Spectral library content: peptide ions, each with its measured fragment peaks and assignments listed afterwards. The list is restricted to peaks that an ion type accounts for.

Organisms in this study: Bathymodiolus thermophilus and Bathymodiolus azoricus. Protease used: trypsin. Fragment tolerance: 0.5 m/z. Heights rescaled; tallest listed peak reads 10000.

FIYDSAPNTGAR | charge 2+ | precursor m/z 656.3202
* 233.22 [1685] = a2
* 261.25 [1525] = b2
* 404.42 [352] = y4
* 424.28 [588] = b3
* 517.48 [1281] = y10-H2O^2+
* 526.36 [3735] = y10^2+
* 539.30 [1368] = b4
* 540.32 [364] = b4 13C
* 608.43 [419] = b5-H2O
* 615.40 [10000] = y6
* 616.43 [2295] = y6 13C
* 626.34 [1562] = b5
* 627.39 [531] = b5 13C
* 647.58 [4297] = precursor-H2O^2+
* 679.42 [1385] = b6-H2O
* 686.47 [2588] = y7
* 687.52 [899] = y7 13C
* 697.42 [3293] = b6
* 698.38 [850] = b6 13C
* 773.47 [2971] = y8
* 774.59 [832] = y8 13C
* 888.50 [2390] = y9
* 889.57 [967] = y9 13C
* 1033.51 [367] = y10-H2O
* 1051.53 [7310] = y10
* 1052.52 [2627] = y10 13C
Conf.: 0.99

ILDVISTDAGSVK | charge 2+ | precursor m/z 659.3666
* 227.26 [639] = b2
* 333.33 [709] = y3
* 342.31 [2039] = b3
* 390.35 [790] = y4
* 413.28 [1554] = a4
* 441.33 [4275] = b4
* 442.36 [529] = b4 13C
* 461.34 [762] = y5
* 526.42 [1100] = a5
* 554.32 [4907] = b5
* 555.47 [1147] = b5 13C
* 576.33 [1223] = y6
* 623.40 [600] = b6-H2O
* 641.58 [4219] = b6
* 642.48 [612] = b6 13C
* 677.39 [2720] = y7
* 678.48 [761] = y7 13C
* 724.53 [641] = b7-H2O
* 742.50 [656] = b7
* 764.45 [10000] = y8
* 765.41 [3047] = y8 13C
* 877.51 [7490] = y9
* 878.51 [2842] = y9 13C
* 976.65 [1228] = y10
* 1054.53 [609] = b11-H2O
* 1091.61 [3765] = y11
* 1092.52 [1768] = y11 13C
Conf.: 0.99

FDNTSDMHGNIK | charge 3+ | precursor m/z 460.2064
* 260.26 [292] = y2
* 263.16 [1638] = b2
* 350.40 [2974] = y6^2+
* 431.40 [430] = y4
* 442.33 [1047] = y8-H2O^2+
* 451.09 [3047] = y8^2+
* 478.22 [226] = b4
* 501.91 [1666] = y9^2+
* 550.00 [2434] = y10-H2O^2+
* 558.94 [10000] = y10^2+
* 616.49 [4583] = y11^2+
* 680.34 [313] = b6
Conf.: 0.99